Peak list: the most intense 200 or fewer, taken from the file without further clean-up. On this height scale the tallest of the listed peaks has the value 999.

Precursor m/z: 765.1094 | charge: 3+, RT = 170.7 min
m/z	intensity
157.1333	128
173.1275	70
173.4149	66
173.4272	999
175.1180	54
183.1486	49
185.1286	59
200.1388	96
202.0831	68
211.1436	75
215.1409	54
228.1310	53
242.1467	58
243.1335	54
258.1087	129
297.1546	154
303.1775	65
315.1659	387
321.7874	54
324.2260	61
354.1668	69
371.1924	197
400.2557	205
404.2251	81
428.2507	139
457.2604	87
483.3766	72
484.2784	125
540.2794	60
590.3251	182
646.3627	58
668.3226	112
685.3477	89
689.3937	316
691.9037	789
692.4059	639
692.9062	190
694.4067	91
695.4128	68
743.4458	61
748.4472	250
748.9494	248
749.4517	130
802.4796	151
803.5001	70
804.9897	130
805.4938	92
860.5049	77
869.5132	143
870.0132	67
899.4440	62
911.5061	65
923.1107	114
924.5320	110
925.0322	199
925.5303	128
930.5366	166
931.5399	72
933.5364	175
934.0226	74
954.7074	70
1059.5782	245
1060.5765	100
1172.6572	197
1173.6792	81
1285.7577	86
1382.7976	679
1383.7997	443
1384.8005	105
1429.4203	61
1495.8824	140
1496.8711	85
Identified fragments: y_1 = 175.1180, y_3 = 303.1775, y_4 = 404.2251, y_5 = 590.3251, y_6 = 689.3937, y_7 = 802.4796, y_8 = 930.5366, y_9 = 1059.5782, y_10 = 1172.6572, y_11 = 1285.7577, y_12 = 1382.7976, y_12^2+ = 691.9037, y_13 = 1495.8824, y_13^2+ = 748.4472, y_14^2+ = 804.9897, y_15^2+ = 869.5132, y_16^2+ = 933.5364, b_3 = 315.1659, b_4 = 428.2507, b_6 = 685.3477, y_8-17^2+ = 457.2604, y_15-18^2+ = 860.5049, y_16-18^2+ = 924.5320, y_16-17^2+ = 925.0322, b_3-18 = 297.1546, b_6-17 = 668.3226, a_2 = 173.1275, a_4 = 400.2557, int LP-28 = 183.1486, int SN = 202.0831, int LP = 211.1436, int EI-28 = 215.1409, int EI = 243.1335, int QE = 258.1087, int ILP = 324.2260, int IQE = 371.1924, int IQEI = 484.2784, y_12^2+ iso1 = 692.4059, y_12^2+ iso2 = 692.9062, y_13^2+ iso1 = 748.9494, y_13^2+ iso2 = 749.4517, y_14^2+ iso1 = 805.4938, y_15^2+ iso1 = 870.0132, y_16-17^2+ iso1 = 925.5303, y_8 iso1 = 931.5399, y_9 iso1 = 1060.5765, y_12 iso1 = 1383.7997, y_12 iso2 = 1384.8005
Match: ISNIQEILPLLEQIVK[Carboxymethyl]TGAR 0.75

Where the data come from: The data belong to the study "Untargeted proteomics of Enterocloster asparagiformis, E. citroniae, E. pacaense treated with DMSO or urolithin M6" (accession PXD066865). The sample: material: cell lysate; treatment: vehicle (DMSO); time: 4 h. Proteins were cut into peptides with trypsin. These spectra were measured on Orbitrap Fusion.